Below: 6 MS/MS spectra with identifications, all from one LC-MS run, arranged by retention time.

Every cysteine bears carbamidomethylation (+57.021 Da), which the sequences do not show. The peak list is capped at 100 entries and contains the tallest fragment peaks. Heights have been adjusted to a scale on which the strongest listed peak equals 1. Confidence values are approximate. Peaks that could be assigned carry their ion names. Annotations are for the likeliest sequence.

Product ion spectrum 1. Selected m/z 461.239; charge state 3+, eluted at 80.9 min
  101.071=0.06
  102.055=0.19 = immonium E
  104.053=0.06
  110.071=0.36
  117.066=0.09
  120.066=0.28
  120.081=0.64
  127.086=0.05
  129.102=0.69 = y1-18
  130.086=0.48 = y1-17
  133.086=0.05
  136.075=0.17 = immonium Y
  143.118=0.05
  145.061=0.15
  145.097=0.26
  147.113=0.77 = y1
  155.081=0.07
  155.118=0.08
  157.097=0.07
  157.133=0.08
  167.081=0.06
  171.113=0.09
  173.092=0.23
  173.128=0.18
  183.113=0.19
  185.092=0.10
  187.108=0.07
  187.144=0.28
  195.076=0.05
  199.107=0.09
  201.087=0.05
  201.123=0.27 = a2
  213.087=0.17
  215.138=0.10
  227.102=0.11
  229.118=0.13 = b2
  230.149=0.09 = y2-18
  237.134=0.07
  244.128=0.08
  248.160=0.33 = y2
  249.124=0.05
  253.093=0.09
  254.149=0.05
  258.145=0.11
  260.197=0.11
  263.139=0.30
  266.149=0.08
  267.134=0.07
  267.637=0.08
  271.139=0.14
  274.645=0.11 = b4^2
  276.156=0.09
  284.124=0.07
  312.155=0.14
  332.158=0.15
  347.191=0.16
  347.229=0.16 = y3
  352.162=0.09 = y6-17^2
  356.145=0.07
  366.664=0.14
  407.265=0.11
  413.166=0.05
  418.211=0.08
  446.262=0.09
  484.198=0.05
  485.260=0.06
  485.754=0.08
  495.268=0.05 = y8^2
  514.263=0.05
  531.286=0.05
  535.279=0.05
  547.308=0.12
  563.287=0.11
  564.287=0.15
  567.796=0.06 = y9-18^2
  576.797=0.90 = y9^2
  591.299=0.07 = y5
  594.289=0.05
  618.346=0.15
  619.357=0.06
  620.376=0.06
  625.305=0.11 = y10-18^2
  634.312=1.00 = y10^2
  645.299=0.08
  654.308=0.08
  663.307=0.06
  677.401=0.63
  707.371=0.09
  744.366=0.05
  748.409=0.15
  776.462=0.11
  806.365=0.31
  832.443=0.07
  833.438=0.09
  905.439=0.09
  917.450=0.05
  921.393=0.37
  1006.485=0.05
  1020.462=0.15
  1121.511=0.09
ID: LDYRLEEDVTK at M+1
Match confidence: 99%
Chemical formula: C60H97N15O22; Theoretical neutral mass: 1379.6933 Da

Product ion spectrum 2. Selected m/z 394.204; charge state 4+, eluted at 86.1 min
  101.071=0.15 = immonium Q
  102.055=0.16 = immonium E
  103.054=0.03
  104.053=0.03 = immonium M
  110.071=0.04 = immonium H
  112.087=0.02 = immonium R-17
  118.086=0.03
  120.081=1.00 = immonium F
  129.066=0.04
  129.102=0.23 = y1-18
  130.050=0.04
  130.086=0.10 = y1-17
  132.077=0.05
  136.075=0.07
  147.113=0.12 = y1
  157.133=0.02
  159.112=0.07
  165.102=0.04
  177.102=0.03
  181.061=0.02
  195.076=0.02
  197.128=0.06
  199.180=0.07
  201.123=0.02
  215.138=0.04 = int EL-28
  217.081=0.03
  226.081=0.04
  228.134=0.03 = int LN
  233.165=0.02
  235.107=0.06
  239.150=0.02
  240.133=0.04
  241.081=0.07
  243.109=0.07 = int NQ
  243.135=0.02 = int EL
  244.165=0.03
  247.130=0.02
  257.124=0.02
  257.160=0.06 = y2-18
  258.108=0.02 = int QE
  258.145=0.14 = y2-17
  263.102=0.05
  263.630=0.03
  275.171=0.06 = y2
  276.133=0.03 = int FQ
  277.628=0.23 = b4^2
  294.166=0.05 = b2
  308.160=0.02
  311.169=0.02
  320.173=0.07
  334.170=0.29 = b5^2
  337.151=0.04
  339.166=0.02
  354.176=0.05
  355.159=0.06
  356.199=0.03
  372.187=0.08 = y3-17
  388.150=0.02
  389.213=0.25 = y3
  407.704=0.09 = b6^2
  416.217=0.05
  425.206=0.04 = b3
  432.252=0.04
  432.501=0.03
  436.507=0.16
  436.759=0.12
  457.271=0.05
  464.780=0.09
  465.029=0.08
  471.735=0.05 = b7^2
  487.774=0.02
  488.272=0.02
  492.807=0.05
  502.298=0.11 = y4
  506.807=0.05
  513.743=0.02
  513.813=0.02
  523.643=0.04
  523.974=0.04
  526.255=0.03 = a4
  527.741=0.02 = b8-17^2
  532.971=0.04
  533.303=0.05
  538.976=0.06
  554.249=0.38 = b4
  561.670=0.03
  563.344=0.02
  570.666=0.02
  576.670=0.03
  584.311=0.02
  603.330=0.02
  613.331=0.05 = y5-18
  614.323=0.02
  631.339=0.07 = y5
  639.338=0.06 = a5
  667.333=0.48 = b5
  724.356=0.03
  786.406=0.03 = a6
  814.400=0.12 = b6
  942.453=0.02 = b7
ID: RHMELFQELNQK at M+1
Match confidence: 99%
Chemical formula: C68H109N21O20S; Theoretical neutral mass: 1571.7878 Da

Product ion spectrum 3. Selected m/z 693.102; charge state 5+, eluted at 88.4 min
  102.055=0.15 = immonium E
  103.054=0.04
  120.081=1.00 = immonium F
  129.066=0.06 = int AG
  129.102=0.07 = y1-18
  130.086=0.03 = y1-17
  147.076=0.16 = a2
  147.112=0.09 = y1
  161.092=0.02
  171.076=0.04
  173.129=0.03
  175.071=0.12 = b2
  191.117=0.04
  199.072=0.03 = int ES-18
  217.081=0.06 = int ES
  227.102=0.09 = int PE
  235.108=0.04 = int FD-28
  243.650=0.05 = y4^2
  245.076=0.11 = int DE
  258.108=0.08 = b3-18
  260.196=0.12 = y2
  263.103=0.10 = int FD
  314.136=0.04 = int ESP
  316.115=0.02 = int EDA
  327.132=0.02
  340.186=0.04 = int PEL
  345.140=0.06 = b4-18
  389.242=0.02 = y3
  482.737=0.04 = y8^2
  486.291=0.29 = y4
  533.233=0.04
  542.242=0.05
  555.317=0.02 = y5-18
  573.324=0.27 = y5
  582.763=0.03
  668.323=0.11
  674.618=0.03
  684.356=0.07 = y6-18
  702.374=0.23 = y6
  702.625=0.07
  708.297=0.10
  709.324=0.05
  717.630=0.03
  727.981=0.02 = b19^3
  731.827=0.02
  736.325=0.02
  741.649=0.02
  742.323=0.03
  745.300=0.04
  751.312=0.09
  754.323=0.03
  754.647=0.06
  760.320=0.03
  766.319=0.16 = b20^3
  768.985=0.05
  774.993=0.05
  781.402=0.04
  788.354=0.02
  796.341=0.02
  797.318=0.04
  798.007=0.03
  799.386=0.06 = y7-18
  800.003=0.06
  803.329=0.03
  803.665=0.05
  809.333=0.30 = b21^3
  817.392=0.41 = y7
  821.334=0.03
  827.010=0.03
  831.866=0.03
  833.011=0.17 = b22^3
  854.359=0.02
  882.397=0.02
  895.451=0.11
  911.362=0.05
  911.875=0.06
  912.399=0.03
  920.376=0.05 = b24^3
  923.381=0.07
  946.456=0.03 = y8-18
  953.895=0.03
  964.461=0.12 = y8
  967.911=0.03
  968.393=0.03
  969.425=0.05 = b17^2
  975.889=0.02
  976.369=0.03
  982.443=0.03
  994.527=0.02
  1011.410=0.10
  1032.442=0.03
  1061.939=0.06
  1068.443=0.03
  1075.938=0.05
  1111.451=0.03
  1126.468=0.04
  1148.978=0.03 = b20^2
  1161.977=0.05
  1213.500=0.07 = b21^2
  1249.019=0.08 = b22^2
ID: SSTSIDEDAGRRHSWHDEDDEAFDESPELK at M+1
Match confidence: 90%
Chemical formula: C143H210N42O59; Theoretical neutral mass: 3459.4723 Da

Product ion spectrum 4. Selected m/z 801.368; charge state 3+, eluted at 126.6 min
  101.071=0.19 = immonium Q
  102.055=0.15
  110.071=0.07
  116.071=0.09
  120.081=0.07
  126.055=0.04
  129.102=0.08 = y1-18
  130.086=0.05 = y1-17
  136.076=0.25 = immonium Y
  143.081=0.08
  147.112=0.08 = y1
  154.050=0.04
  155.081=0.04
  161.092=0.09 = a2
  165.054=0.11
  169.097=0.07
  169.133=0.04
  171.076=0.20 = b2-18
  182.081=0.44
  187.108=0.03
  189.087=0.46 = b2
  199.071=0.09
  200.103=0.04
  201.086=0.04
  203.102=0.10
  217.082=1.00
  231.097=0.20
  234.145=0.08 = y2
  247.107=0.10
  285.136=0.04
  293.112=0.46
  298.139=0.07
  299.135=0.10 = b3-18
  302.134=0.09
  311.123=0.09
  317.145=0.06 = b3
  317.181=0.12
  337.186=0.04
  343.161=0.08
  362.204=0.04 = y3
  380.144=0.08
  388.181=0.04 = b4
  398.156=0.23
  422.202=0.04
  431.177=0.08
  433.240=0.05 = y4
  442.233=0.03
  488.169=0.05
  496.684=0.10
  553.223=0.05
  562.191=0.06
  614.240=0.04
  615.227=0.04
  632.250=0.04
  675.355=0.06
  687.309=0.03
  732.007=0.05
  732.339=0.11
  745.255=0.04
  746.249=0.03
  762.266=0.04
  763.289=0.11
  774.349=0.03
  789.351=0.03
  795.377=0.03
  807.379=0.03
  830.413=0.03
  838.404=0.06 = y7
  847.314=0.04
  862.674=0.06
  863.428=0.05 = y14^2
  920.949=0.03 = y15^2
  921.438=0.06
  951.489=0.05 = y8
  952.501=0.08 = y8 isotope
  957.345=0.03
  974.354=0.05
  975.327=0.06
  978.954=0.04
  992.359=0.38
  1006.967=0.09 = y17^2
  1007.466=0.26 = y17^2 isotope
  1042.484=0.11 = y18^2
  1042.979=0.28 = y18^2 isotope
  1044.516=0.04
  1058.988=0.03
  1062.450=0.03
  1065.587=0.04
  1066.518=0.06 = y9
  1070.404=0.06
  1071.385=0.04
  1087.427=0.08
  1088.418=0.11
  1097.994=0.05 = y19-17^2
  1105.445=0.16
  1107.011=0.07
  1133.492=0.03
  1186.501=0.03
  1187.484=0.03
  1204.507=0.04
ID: STQAGDDLMRCVDLYNQAQSK at M+2
Match confidence: 99%
Chemical formula: C97H158N30O37S2; Theoretical neutral mass: 2399.0846 Da

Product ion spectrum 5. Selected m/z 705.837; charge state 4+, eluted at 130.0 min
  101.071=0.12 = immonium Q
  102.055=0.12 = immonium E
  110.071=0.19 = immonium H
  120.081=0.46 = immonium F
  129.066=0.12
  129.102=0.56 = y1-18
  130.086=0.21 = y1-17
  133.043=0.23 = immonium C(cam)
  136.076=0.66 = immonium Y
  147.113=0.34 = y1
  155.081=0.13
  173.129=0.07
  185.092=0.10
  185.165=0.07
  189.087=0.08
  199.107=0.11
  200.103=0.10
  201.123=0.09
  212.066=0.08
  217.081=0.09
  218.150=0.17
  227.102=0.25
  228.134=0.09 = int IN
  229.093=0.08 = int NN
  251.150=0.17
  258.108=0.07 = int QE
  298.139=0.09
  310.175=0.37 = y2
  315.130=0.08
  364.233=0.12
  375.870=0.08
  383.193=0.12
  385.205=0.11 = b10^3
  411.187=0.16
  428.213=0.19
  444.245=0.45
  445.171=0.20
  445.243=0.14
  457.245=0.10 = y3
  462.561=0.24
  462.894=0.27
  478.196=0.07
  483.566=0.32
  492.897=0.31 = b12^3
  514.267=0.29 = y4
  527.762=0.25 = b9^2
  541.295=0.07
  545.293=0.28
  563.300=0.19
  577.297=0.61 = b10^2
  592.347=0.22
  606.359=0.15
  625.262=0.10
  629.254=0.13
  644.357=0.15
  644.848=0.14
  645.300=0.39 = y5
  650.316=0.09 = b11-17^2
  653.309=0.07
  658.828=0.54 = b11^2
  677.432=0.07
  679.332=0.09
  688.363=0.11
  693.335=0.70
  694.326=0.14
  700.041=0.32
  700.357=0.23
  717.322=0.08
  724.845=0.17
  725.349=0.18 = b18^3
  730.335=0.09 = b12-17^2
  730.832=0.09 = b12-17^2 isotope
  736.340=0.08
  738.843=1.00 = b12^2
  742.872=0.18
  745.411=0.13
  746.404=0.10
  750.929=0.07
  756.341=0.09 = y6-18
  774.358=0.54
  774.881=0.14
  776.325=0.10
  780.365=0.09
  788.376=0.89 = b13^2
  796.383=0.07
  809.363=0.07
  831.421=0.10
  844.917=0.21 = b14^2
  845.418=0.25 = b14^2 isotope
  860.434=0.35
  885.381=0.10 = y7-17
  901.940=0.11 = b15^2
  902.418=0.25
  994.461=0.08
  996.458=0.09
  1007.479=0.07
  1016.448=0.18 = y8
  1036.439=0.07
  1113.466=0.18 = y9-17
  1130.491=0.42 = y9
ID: KASSRSWHNVYCVINNQEMGFYK at M+2
Match confidence: 99%
Chemical formula: C124H184N36O36S2; Theoretical neutral mass: 2817.3115 Da

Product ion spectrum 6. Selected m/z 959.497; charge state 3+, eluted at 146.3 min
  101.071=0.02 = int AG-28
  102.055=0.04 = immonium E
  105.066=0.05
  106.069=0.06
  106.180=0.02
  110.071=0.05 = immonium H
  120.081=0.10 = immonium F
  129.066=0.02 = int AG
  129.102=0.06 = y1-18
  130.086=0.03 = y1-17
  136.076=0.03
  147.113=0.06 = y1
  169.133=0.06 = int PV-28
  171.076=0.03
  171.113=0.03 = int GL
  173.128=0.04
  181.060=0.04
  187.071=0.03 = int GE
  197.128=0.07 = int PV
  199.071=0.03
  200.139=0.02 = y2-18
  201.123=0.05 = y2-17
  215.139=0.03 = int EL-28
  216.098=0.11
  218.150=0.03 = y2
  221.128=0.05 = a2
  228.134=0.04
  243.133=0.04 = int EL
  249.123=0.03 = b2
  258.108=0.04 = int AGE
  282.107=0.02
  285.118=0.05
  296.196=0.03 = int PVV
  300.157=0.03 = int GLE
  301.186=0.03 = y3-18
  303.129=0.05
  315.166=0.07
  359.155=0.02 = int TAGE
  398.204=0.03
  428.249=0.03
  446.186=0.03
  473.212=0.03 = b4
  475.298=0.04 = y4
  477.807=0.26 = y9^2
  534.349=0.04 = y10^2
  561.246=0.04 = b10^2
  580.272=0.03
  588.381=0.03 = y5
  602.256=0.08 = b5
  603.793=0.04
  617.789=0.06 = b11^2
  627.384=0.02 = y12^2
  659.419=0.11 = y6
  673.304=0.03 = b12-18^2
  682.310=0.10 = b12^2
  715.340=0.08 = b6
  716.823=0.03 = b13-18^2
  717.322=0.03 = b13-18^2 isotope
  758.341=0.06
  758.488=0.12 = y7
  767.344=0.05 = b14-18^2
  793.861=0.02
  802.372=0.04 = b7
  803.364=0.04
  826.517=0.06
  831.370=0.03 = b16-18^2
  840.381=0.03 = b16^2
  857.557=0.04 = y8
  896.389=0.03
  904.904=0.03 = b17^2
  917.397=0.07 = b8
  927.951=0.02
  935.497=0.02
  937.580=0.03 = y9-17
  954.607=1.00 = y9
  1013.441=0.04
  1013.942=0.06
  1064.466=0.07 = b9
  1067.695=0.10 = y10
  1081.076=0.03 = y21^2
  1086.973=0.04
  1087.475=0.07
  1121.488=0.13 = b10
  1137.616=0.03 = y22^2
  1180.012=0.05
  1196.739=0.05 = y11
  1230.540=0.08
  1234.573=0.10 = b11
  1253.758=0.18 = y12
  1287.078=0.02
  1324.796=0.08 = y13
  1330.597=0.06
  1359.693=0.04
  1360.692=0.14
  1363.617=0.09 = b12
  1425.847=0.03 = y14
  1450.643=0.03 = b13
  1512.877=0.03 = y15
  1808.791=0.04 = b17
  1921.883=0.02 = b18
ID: TFSHELSDFGLESTAGEIPVVAIRTAK at M+1
Match confidence: 99%
Chemical formula: C128H203N33O42; Theoretical neutral mass: 2874.4763 Da

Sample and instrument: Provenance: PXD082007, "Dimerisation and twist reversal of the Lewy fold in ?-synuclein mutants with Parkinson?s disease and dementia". The sample under study is from Homo sapiens. Sample conditions: material: brain; extract: sarkosyl-insoluble fraction; method: label-free LC-MS/MS, Q Exactive Plus. Digestion enzyme: trypsin. Fragmentation: HCD.